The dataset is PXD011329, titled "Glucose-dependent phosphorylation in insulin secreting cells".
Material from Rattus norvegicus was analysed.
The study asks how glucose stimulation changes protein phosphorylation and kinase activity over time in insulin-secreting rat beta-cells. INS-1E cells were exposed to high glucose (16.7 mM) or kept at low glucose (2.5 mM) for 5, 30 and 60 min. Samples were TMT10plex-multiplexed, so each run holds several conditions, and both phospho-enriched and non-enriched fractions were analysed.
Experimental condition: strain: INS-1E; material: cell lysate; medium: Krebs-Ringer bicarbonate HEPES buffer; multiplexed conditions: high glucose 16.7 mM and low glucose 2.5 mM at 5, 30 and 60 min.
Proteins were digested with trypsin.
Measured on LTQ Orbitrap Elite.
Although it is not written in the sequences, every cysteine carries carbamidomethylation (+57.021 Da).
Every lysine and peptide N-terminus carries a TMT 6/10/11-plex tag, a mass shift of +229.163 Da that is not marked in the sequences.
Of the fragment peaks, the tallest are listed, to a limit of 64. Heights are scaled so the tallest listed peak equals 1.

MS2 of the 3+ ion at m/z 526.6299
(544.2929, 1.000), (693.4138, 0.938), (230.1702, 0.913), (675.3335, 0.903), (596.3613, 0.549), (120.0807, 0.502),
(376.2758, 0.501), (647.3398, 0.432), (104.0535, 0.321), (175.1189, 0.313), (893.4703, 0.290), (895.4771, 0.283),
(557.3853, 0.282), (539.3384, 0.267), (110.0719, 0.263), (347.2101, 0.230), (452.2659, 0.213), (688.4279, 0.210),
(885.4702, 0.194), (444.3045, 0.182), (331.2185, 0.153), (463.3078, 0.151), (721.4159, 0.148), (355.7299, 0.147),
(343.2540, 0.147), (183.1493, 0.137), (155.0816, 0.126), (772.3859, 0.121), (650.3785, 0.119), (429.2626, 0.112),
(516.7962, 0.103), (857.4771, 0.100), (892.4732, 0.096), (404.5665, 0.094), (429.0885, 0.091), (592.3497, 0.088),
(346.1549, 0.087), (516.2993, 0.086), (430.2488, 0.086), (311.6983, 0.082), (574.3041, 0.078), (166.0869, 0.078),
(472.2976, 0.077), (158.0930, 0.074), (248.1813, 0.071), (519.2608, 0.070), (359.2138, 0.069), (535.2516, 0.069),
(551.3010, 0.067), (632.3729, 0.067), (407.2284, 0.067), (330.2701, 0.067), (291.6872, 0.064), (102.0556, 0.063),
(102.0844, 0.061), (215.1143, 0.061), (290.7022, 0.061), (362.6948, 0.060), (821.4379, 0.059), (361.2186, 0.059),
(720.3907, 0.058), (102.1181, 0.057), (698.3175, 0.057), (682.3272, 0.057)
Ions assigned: 376.28: y1+; 539.34: y2+; 596.36: y3+; 693.41: y4+; 347.21: y4++; 407.23: y9+++; 359.21: b1+; 430.25: b2+; 544.29: b3+; 675.33: b4+; 772.39: b5+; 885.47: b6+; 331.22: a1+; 516.30: a3+; 647.34: a4+; 857.48: a6+; 155.08: int. PG; 102.06: imm E; 104.05: imm M; 230.17: tag ion
Candidate peptides:
  EANMPLPGYK [99%]
Mods: only the fixed ones
Formula: C66[13C]8H118N14[15N]2O19S
Monoisotopic mass: 1576.8689 Da
Error: -0.6 ppm
Matched intensity: 56%
Bonds covered: 9 of 9
From protein: Plastin-3 (Pls3, Q63598)
Protein positions: 43-52
Protein's organism: Rattus norvegicus
Precursor neutral mass: 1576.868 Da
Residues whose order the peaks leave open: none